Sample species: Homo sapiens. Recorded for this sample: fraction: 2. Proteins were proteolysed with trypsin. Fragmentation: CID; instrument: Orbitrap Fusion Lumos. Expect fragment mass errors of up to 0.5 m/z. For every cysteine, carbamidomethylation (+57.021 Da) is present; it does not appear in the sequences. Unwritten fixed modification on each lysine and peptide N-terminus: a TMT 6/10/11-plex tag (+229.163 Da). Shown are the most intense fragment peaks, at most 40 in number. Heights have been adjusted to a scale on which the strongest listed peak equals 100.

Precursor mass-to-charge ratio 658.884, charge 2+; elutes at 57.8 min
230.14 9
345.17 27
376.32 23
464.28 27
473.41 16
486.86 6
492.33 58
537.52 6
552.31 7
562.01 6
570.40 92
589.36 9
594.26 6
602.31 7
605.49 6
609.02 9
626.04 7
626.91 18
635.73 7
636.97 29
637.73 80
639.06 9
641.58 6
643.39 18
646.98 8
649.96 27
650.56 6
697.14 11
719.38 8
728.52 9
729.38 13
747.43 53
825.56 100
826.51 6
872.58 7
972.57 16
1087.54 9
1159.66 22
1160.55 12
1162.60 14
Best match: DFPASPPK
Assignment confidence: firm
PTMs: only the fixed ones
Share of listed intensity explained: 60%
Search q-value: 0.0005
Precursor neutral mass: 1315.753 Da
Fragment assignments:
376.32  y1
473.41  y2
570.40  y3
728.52  y5
825.56  y6
972.57  y7
486.86  y7^2+
345.17  b1
492.33  b2
589.36  b3
747.43  b5
552.31  y3-18
729.38  b5-18
464.28  a2
719.38  a5
649.96  parent-18^2+